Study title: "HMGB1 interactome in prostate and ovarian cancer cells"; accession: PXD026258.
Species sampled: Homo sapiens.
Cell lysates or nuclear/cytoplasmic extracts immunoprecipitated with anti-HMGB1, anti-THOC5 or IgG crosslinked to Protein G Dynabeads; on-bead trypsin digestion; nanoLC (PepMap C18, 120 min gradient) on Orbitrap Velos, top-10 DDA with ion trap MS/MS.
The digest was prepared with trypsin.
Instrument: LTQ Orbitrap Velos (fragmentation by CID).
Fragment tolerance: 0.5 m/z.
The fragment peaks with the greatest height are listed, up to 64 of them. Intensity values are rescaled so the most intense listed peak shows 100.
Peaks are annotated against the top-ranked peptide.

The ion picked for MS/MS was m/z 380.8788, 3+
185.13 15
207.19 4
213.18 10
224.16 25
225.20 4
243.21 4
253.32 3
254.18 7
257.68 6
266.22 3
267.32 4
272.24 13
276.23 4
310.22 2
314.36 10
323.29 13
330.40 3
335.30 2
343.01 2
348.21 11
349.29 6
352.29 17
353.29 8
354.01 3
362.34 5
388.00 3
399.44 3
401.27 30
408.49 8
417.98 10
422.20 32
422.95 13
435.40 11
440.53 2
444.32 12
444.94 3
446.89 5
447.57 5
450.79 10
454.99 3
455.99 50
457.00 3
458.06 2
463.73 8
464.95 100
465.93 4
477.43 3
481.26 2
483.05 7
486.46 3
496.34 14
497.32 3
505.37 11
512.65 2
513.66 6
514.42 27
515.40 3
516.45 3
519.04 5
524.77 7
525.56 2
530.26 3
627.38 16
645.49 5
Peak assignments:
- y4^2, 257.68
- y2, 272.24
- b5^2 or y5-H2O^2, 314.36
- y5^2, 323.29
- y3, 401.27
- b7^2 or y7-H2O^2, 435.40
- y7^2, 444.32
- b4, 496.34
- y4, 514.42
- y4 isotope, 515.40
- b5, 627.38
Likeliest peptide: RPLEMIEPR (prob. 99%)
Modifications: none
Molecular formula: C49H85N15O14S
Mass error: +2.2 ppm
Explained intensity: 25%
Neutral mass: 1139.615 Da
Residues whose order the peaks leave open: R1-P2, L3-E4, P8-R9